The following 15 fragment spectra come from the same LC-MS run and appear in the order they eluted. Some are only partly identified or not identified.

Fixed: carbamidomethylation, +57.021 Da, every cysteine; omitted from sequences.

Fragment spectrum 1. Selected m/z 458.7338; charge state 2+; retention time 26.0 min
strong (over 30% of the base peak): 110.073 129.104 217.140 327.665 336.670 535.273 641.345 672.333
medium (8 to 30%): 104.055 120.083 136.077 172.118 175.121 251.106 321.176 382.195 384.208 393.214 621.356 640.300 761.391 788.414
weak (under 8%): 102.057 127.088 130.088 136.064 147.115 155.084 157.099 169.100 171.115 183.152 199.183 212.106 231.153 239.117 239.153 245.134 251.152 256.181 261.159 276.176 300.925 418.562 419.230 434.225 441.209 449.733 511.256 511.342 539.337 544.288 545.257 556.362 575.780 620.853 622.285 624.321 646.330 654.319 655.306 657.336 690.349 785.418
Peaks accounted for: {"y5++": 336.670, "y5-H2O++": 327.665, "y4": 535.273, "y5": 672.333, "a2": 217.140, "imm. H": 110.073, "y1": 175.121, "y6++": 393.214, "b3": 382.195, "y6-H2O++": 384.208, "imm. M": 104.055, "y3": 434.225, "y6": 785.418, "y5-H2O": 654.319, "parent-H2O++": 449.733, "int LH": 251.152, "b2": 245.134, "int HT": 239.117, "y5-NH3": 655.306, "y2-H2O": 256.181}
Likeliest peptide: MLHTCVR
Confidence: 0.98

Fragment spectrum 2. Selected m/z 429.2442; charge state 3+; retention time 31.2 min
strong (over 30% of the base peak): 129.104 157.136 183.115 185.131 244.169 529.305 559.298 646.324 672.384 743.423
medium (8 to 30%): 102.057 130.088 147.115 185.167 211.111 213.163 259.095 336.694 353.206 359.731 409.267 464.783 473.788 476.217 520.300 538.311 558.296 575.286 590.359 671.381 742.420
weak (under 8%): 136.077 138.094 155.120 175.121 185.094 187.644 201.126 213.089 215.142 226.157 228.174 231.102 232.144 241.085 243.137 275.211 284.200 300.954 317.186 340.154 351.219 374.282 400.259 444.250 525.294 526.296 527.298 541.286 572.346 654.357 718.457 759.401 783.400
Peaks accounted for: {"a2": 183.115, "y1-H2O": 129.104, "y9-H2O++": 529.305, "y8-H2O++": 464.783, "y1": 147.115, "imm. E": 102.057, "y9++": 538.311, "b2": 211.111, "y5": 590.359, "y7++": 409.267, "y6++": 359.731, "y1-NH3": 130.088, "y8++": 473.788, "y6": 718.457, "b3": 340.154, "y3": 374.282, "int EVKS": 444.250, "y2": 275.211, "y6-NH3++": 351.219, "y3++": 187.644, "y5-H2O": 572.346, "b7": 783.400, "y7-H2O++": 400.259}
Likeliest peptide: [Gln->pyro-Glu]-QVEEVKSEVKK
Confidence: 0.99

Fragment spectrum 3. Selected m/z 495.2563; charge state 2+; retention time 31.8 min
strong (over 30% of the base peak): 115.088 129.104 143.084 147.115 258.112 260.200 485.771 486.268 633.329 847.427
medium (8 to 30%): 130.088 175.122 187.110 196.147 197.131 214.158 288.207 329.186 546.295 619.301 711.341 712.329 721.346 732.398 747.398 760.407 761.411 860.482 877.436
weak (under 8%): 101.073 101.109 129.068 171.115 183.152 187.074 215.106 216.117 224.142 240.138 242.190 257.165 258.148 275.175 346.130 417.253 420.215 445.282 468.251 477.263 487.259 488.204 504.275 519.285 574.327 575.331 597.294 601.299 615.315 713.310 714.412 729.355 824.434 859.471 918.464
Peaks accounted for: {"y5": 633.329, "y7": 847.427, "b3": 258.112, "a2": 115.088, "b2": 143.084, "y6": 732.398, "y2": 288.207, "y4": 546.295, "y1": 175.122, "y3": 417.253, "y8": 918.464, "y5-H2O": 615.315, "int SEE": 346.130}
Likeliest peptide: AADVSEEIR
Confidence: 0.99

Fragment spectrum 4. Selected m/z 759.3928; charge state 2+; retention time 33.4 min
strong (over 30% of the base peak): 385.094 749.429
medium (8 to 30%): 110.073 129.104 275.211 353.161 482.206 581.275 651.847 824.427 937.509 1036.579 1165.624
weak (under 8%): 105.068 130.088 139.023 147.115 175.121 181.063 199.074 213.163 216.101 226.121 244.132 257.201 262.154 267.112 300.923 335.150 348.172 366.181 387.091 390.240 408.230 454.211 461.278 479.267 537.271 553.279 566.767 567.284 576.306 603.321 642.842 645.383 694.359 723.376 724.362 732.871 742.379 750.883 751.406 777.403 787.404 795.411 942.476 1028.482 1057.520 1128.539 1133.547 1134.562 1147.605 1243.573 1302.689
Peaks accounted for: {"y11++": 651.847, "b4": 482.206, "y2": 275.211, "y1-H2O": 129.104, "y9": 1036.579, "b3": 353.161, "b5": 581.275, "y8": 937.509, "y10": 1165.624, "imm. H": 110.073, "y7": 824.427, "int HE": 267.112, "y4": 461.278, "b6": 694.359, "b3-H2O": 335.150, "y11": 1302.689, "b2": 216.101, "y1": 147.115, "b11": 1243.573, "y6": 723.376, "parent-NH3++": 750.883, "y5": 576.306, "int HEV": 366.181, "y11-H2O++": 642.842, "int DK": 244.132, "a4": 454.211, "b7": 795.411, "y1-NH3": 130.088, "y2-H2O": 257.201, "b7-H2O": 777.403, "y3": 390.240, "y10-H2O": 1147.605, "b10": 1128.539, "a5": 553.279, "int HEVL": 479.267, "int HEV-H2O": 348.172, "b2-NH3": 199.074, "int VL": 213.163, "b8": 942.476}
Likeliest peptide: SQHEVLTFDADKK
Confidence: 0.99

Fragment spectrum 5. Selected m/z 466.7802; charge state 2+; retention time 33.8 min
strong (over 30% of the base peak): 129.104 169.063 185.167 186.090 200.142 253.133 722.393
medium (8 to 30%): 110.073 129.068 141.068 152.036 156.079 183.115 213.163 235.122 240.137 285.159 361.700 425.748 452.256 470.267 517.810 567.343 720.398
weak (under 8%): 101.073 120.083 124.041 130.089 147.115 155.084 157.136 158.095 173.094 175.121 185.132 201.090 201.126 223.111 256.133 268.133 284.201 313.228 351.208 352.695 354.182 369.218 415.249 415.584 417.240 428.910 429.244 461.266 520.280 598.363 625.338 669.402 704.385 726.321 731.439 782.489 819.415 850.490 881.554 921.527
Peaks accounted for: {"y1-H2O": 129.104, "y2-H2O": 200.142, "a2": 185.167, "y7": 720.398, "b2": 213.163, "y1": 147.115, "y5": 520.280, "y2-NH3": 201.126, "y1-NH3": 130.089}
Likeliest peptide: VISITNSAK
Confidence: 0.90

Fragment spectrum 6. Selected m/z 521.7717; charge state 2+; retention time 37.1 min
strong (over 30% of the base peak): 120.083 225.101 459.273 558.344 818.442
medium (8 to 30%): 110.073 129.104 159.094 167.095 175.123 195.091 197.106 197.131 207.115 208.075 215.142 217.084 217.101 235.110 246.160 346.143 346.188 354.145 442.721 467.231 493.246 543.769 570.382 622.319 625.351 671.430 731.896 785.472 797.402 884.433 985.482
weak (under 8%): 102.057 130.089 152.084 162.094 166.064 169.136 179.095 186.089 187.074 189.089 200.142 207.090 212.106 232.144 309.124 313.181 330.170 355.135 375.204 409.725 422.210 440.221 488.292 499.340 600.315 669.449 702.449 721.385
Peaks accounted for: {"y6": 818.442, "imm. F": 120.083, "b2": 225.101, "a2": 197.106, "y4": 622.319, "y1": 175.123, "imm. W": 159.094, "imm. H": 110.073, "b2-H2O": 207.090, "y5": 721.385, "y6++": 409.725}
Likeliest peptide: SHPVWFNR
Confidence: 0.90
Apparently also in the isolation window: FSELTTSGDHIEAR [z=3] - b2 235.110, y2 246.160, y3 375.204, y4 488.292, y5 625.351, y7 797.402, y8 884.433, y9 985.482

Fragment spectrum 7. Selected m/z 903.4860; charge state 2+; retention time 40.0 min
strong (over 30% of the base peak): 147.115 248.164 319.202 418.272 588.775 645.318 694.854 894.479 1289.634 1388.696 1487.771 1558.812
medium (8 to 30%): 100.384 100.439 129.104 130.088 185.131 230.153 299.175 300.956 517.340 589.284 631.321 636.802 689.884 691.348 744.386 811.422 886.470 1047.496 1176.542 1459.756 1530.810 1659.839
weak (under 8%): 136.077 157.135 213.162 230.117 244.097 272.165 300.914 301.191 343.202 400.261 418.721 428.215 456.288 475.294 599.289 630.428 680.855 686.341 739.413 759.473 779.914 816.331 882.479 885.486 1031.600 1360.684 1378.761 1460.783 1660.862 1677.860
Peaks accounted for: {"y3": 319.202, "y2": 248.164, "b11++": 645.318, "b12": 1388.696, "y4": 418.272, "b13": 1487.771, "b11": 1289.634, "y1": 147.115, "parent-H2O++": 894.479, "b14": 1558.812, "b10++": 588.775, "b12++": 694.854, "b10": 1176.542, "y1-H2O": 129.104, "y5": 517.340, "y2-H2O": 230.153, "y1-NH3": 130.088, "y12++": 689.884, "b15": 1659.839, "y14++": 811.422, "b9": 1047.496, "b13++": 744.386, "b2": 185.131, "a14": 1530.810, "b3": 299.175, "b11-NH3++": 636.802, "b12-NH3++": 686.341, "y3-H2O": 301.191, "y7": 759.473, "a2": 157.135, "y6": 630.428, "int NE": 244.097, "int IV": 213.162, "int VAT": 272.165, "y4-H2O": 400.261, "imm. Y": 136.077, "b14++": 779.914, "b4": 428.215, "y12": 1378.761}
Likeliest peptide: ALNEYANRDEIVVATK
Confidence: 0.99

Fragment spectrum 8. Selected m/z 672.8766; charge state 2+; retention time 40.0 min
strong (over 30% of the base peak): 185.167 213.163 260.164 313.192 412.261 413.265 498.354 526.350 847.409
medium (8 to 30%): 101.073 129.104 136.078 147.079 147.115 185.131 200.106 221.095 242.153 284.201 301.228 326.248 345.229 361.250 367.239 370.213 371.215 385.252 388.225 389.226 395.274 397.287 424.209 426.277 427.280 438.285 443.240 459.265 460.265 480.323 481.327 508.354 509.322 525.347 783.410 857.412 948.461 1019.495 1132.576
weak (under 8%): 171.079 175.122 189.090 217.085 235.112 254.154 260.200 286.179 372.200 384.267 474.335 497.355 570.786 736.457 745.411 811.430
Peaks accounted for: {"b2": 213.163, "y8": 847.409, "a2": 185.167, "b3": 326.248, "y10": 1019.495, "y8-CH4SO": 783.410, "y9": 948.461, "y8++": 424.209, "y1-H2O": 129.104, "y1": 147.115, "b4": 397.287, "y11": 1132.576, "b5-H2O": 480.323, "int IAT": 286.179}
Likeliest peptide: VLIATPGGNM[Oxidation]EVK
Confidence: 0.90

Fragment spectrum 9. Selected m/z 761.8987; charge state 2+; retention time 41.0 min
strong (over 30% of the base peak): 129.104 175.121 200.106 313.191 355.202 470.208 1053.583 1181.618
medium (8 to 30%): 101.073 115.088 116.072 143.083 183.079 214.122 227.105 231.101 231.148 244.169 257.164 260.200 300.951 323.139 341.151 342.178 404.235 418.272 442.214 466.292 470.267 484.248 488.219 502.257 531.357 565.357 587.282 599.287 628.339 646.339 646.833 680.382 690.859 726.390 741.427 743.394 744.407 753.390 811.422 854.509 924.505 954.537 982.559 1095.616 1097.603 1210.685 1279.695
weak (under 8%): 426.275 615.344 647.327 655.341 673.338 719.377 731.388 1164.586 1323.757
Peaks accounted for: {"y1": 175.121, "y9": 1181.618, "y6": 811.422, "y7": 924.505, "y10-NH3++": 646.833, "y11++": 690.859, "b2": 143.083, "y4": 565.357, "y5": 680.382, "parent-NH3++": 753.390, "b3": 214.122, "b4": 342.178, "imm. Q": 101.073, "y10-H2O++": 646.339, "b6": 599.287, "a2": 115.088, "y9-NH3": 1164.586, "y10++": 655.341}
Likeliest peptide: AAAQQELMDVYKR
Confidence: 0.99
Apparently also in the isolation window: AQIIDGKVEVPEKP [z=2] - y1 116.072, b2 200.106, y2 244.169, b3 313.191, b4 426.275, y4 470.267, b9 954.537, y10 1097.603, y11 1210.685

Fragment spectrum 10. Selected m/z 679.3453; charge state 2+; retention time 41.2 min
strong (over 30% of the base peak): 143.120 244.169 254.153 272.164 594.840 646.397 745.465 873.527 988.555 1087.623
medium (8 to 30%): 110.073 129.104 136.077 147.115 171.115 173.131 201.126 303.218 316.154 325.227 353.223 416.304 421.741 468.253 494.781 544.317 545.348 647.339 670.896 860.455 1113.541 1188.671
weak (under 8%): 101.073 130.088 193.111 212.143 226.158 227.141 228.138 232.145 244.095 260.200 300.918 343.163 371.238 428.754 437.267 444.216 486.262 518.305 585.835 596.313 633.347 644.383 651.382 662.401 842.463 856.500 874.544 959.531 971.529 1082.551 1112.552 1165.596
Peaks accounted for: {"y1": 147.115, "parent-CH4SO++": 647.339, "imm. Y": 136.077, "y1-NH3": 130.088, "y9": 1082.551, "y2": 260.200}
Likeliest peptide: KM[Oxidation]SEDLTNYLK
Confidence: 0.90

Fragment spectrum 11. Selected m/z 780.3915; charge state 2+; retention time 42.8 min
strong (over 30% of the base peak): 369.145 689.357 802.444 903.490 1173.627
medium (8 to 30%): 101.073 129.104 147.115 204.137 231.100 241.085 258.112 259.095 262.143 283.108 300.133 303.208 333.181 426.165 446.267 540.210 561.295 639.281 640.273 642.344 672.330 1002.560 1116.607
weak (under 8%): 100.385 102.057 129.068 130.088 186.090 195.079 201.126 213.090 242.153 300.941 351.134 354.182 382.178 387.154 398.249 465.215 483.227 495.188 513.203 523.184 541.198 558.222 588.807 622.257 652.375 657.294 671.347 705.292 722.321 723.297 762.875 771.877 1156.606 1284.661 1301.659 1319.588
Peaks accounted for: {"y8": 903.490, "y6": 689.357, "y11": 1173.627, "y7": 802.444, "b3-H2O": 369.145, "y9": 1002.560, "imm. Q": 101.073, "y5": 561.295, "b6-H2O": 639.281, "b2-H2O": 241.085, "y3": 333.181, "y12-H2O++": 642.344, "y4": 446.267, "y2": 262.143, "a2": 231.100, "y10": 1116.607, "y1": 147.115, "int QGN": 300.133, "y6-NH3": 672.330, "b5-H2O": 540.210, "y1-H2O": 129.104, "b2": 259.095, "b4-H2O": 426.165, "int EQ": 258.112, "b5-NH3": 541.198, "b3": 387.154, "int IQ": 242.153, "a1": 102.057, "b6": 657.294, "int QG": 186.090, "int VT": 201.126, "y1-NH3": 130.088, "y11-NH3": 1156.606, "y12-NH3": 1284.661, "y6-H2O": 671.347, "b5": 558.222, "parent-NH3++": 771.877}
Likeliest peptide: EEQGNVTIQDLADK
Confidence: 0.99

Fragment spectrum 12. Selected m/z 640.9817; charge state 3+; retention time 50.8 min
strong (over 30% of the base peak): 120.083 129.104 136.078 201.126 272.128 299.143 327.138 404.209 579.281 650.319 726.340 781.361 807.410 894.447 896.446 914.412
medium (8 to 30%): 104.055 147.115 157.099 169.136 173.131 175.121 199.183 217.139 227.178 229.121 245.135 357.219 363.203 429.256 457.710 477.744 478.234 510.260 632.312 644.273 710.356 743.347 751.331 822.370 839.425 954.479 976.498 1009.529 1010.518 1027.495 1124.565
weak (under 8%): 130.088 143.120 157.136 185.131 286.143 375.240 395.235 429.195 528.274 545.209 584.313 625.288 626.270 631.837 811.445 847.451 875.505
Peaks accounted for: {"y16++": 896.446, "y7": 781.361, "y6": 650.319, "imm. Y": 136.078, "y8": 894.447, "b8": 914.412, "y5": 579.281, "b9": 1027.495, "b5": 644.273, "y3": 363.203, "y4": 478.234, "b6": 743.347, "b8++": 457.710, "y1": 175.121, "imm. M": 104.055, "int ILMA": 429.256, "y6-H2O": 632.312, "b4": 545.209, "b5-H2O": 626.270, "b7++": 429.195}
Likeliest peptide: EHDYVVNGILMATDSTR
Confidence: 0.99
Apparently also in the isolation window: GVDIGITDDFTK [z=2] - y1 147.115, b2 157.099, b3 272.128, y3 395.235, y4 510.260, y5 625.288, y6 726.340, y7 839.425, y9 1009.529, y10 1124.565

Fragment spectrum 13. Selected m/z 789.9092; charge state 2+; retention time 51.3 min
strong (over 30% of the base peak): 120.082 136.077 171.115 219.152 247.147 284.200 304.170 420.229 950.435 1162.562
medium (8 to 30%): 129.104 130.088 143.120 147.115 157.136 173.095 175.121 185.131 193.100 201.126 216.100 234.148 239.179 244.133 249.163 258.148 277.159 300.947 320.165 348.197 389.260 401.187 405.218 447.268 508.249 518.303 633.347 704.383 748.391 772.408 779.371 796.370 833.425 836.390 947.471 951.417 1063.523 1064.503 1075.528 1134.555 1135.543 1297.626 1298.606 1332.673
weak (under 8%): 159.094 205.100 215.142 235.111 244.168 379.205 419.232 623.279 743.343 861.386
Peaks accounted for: {"b3": 304.170, "a2": 219.152, "y10": 1162.562, "imm. F": 120.082, "y3": 420.229, "int GL": 171.115, "b2": 247.147, "y2": 234.148, "y8": 947.471, "int GL-CO": 143.120, "y12": 1332.673, "y1-H2O": 129.104, "y1": 147.115, "y6": 704.383, "y7": 833.425, "y9": 1075.528, "y5": 633.347, "int SQ": 216.100, "y1-NH3": 130.088, "int LS": 201.126, "int FGLS": 405.218, "int GLS": 258.148, "imm. W": 159.094, "int FG": 205.100}
Likeliest peptide: VFGLSQNEANVWSK
Confidence: 0.99

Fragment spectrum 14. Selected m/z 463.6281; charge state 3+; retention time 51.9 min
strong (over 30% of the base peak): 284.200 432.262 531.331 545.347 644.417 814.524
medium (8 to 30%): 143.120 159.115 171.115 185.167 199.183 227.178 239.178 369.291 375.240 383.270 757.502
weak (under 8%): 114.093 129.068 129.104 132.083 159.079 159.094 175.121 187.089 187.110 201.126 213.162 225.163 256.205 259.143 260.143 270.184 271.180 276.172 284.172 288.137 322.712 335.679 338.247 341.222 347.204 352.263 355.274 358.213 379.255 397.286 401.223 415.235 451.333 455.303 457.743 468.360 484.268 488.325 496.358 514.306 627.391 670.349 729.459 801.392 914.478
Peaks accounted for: {"y12++": 644.417, "y1-H2O": 129.104, "y7": 729.459, "b5-H2O": 514.306, "b2": 159.079}
Likeliest peptide: TGLLFKPALTSLK
Confidence: 0.40
Close rivals: IILRFEALSGIR picked at isotope +1 (0.25); another sequence or form (0.35)
Different peptides fit this precursor.

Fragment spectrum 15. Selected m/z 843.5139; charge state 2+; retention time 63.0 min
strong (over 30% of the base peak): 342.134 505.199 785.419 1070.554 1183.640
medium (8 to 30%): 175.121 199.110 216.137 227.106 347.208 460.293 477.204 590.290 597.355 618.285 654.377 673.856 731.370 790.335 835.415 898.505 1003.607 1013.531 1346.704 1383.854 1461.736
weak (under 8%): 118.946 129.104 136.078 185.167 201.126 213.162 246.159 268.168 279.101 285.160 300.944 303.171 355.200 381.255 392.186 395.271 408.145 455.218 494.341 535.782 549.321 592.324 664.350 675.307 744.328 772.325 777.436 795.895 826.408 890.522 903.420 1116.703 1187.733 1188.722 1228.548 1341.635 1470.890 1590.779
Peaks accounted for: {"b2-NH3": 199.110, "y9": 1003.607, "y1": 175.121, "b2": 216.137, "y13": 1383.854, "y8": 890.522, "y5": 549.321, "y11": 1187.733, "y10": 1116.703, "b3": 303.171, "y7": 777.436, "y14": 1470.890, "b3-H2O": 285.160, "y6": 664.350}
Likeliest peptide: SKSPVAIIILDGFGLR
Confidence: 0.90

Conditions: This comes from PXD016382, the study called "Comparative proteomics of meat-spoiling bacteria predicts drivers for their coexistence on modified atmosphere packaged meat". Experimental condition: material: bacterial cells; medium: meat simulation medium; time: exponential growth phase. Digest: trypsin. Fragment spectra were generated by HCD and measured on Q Exactive HF-X.